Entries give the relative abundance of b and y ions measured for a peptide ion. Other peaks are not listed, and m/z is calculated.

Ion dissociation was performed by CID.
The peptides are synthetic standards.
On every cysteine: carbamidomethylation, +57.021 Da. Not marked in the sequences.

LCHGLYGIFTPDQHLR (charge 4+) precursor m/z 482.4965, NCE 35
175.119 2 y1
185.112 1 y4^3
206.094 1 b3^2
213.135 3 y3^2
223.454 1 y5^3
274.122 1 b2
277.164 19 y4^2
288.203 4 y2
289.487 3 y7^3
291.147 3 b5^2
334.677 5 y5^2
338.510 20 y8^3
372.679 16 b6^2
376.205 16 y9^3
383.204 94 y6^2
395.212 7 y10^3
401.189 14 b7^2
411.181 2 b3
425.262 5 y3
433.728 52 y7^2
449.567 26 y11^3
457.731 52 b8^2
468.202 10 b4
487.261 2 y12^3
507.262 100 y8^2
531.266 10 b9^2
547.261 2 b14^3
551.955 7 y14^3
553.320 6 y4
563.804 18 y9^2
581.286 18 b5
592.315 73 y10^2
630.316 1 b11^2
668.347 2 y5
673.846 6 y11^2
687.829 17 b12^2
730.388 1 y12^2
744.350 12 b6
765.400 18 y6
801.371 25 b7
866.448 1 y7
876.930 1 b15^2
914.455 8 b8
1013.516 1 y8
1061.524 1 b9
1162.571 1 b10

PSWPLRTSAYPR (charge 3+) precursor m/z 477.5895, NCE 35
175.119 1 y1
185.092 6 b2
218.121 1 y3^2
272.172 1 y2
297.156 1 y5^2
369.208 1 b6^2
371.171 3 b3
419.732 1 b7^2
425.730 1 y7^2
435.235 1 y3
463.248 2 b8^2
468.224 1 b4
498.767 1 b9^2
506.272 1 y4
530.799 90 y9^2
580.298 1 b10^2
581.308 1 b5
593.304 1 y5
623.838 100 y10^2
628.825 1 b11^2
667.354 72 y11^2
694.352 1 y6
737.409 1 b6
838.457 1 b7
850.453 1 y7
925.489 1 b8
996.526 1 b9
1159.589 1 b10

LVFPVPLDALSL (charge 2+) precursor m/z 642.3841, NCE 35
213.160 3 b2
219.134 10 y2
332.218 2 y3
360.228 9 b3
403.255 2 y4
457.281 3 b4
518.282 8 y5
556.349 77 b5
631.366 2 y6
653.402 1 b6
728.419 100 y7
766.486 12 b7
827.487 1 y8
881.513 4 b8
924.540 15 y9
952.550 5 b9
1065.634 31 b10
1071.609 3 y10
1152.666 6 b11
1170.677 1 y11

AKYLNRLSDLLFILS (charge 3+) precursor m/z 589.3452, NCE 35
182.105 1 b3^2
200.139 1 b2
219.134 5 y2
332.218 1 y3
363.203 1 b3
430.261 1 b7^2
473.777 1 b8^2
476.287 1 b4
479.286 2 y4
531.291 1 b9^2
590.330 1 b5
644.375 4 b11^2
702.417 1 y12^2
717.909 16 b12^2
746.431 1 b6
774.451 100 b13^2
783.948 1 y13^2
830.993 51 b14^2
859.515 1 b7
946.547 1 b8
1061.574 1 b9
1174.658 1 b10
1287.742 1 b11
1290.742 1 y11

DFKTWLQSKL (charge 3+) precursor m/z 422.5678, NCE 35
132.102 19 y1
174.118 1 y3^2
196.102 1 b3^2
238.147 8 y4^2
260.197 1 y2
263.103 18 b2
294.689 11 y5^2
339.666 10 b5^2
347.229 29 y3
391.198 11 b3
396.208 39 b6^2
438.253 3 y7^2
460.237 12 b7^2
475.287 56 y4
492.245 1 b4
502.300 100 y8^2
503.753 9 b8^2
567.801 14 b9^2
575.835 1 y9^2
588.372 5 y5
678.325 11 b5
774.451 1 y6
791.409 4 b6
1006.499 1 b8

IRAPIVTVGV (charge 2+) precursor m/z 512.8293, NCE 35
175.108 8 y2
270.192 2 b2
274.176 7 y3
276.187 1 b5^2
341.230 2 b3
375.224 14 y4
376.245 8 b7^2
425.779 45 b8^2
438.282 2 b4
454.290 100 b9^2
456.287 6 y9^2
474.292 6 y5
551.366 7 b5
587.376 1 y6
650.435 23 b6
684.429 2 y7
751.482 19 b7
755.466 3 y8
850.551 21 b8
907.572 14 b9
911.567 5 y9

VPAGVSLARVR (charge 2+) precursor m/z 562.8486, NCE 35
175.119 7 y1
197.128 3 b2
268.166 2 b3
274.187 4 y2
307.708 1 y5^2
325.187 12 b4
351.224 4 y6^2
400.759 3 y7^2
424.255 6 b5
426.259 3 b9^2
429.269 12 y8^2
430.288 6 y3
464.788 11 y9^2
501.326 7 y4
511.287 9 b6
513.314 100 y10^2
614.410 4 y5
624.372 1 b7
695.409 2 b8
701.442 19 y6
800.510 2 y7
851.510 10 b9
857.532 8 y8
928.569 8 y9
950.578 22 b10
1025.621 2 y10

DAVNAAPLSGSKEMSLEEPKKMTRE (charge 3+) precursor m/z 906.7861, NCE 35
286.140 3 b3
304.162 1 y2
396.723 1 y6^2
400.183 2 b4
405.209 2 y3
445.250 6 y7^2
471.220 17 b5
509.771 4 y8^2
536.250 6 y4
542.257 15 b6
556.291 1 b12^2
574.292 2 y9^2
620.812 1 b13^2
630.834 3 y10^2
639.310 1 b7
664.345 8 y5
674.350 4 y11^2
686.332 1 b14^2
729.848 4 b15^2
752.394 4 b8
786.390 4 b16^2
792.440 100 y6
804.392 7 y13^2
839.426 6 b9
868.440 1 y14^2
889.492 34 y7
896.447 3 b10
983.479 3 b11
983.982 24 y17^2
1018.535 7 y8
1028.007 4 b20^2
1040.524 6 y18^2
1092.054 4 b21^2
1111.574 1 b12
1147.578 5 y9
1157.574 2 b22^2
1208.098 1 b23^2
1240.617 2 b13
1260.662 3 y10
1266.643 4 y23^2
1347.694 5 y11
1371.657 1 b14
1458.689 1 b15
1478.734 2 y12
1607.777 1 y13
1700.816 1 b17
1829.859 2 b18